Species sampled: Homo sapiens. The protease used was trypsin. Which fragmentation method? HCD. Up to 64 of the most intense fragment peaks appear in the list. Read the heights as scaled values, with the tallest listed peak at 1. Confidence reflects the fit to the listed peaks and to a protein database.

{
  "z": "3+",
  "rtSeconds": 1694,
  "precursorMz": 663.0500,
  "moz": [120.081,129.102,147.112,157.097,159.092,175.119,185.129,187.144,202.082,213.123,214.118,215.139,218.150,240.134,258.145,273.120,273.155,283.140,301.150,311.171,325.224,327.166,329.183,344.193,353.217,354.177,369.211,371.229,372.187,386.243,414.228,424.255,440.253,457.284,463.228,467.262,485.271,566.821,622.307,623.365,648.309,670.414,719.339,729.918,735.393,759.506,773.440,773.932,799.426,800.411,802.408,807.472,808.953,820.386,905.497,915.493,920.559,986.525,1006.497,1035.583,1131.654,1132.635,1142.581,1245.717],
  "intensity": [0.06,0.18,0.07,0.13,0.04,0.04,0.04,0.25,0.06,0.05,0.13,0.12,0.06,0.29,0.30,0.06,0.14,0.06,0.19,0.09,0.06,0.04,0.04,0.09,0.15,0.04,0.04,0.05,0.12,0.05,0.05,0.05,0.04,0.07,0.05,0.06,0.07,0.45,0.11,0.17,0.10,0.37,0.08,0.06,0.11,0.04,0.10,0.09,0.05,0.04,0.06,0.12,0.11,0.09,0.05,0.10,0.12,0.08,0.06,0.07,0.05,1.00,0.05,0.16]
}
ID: GVTIASGGVLPN[+0.9840]IHPELLAK
Estimated confidence: 0.90
Not ruled out: none
Modifications: deamidation on N12; Molecular formula: C90H151N23O27; Precursor error: +6.6 ppm; Explained intensity: 67%; Cleavages seen: 13 of 19; Protein match: Core histone macro-H2A.1 (MACROH2A1, O75367); Protein positions: 97-116; Protein's organism: Homo sapiens; Residues whose order the peaks leave open: G1-V2, G7-V9, P15-L18
Fragment assignments:
129.102,a2
147.112,y1
157.097,b2
185.129,IA internal
187.144,TI-CO internal
202.082,SGG internal
214.118,GGV internal
215.139,TI internal
218.150,y2
240.134,b3-H2O
258.145,b3
273.120,ASGG internal
301.150,SGGV internal
329.183,IASG internal
353.217,b4-H2O
371.229,b4
424.255,b5-H2O
463.228,PN[+0.9840]IH internal
566.821,y10^2+
623.365,y11^2+
670.414,y6
729.918,y14^2+
773.440,y15^2+
807.472,y7
808.953,y16^2+
920.559,y8
1035.583,y9
1132.635,y10
1245.717,y11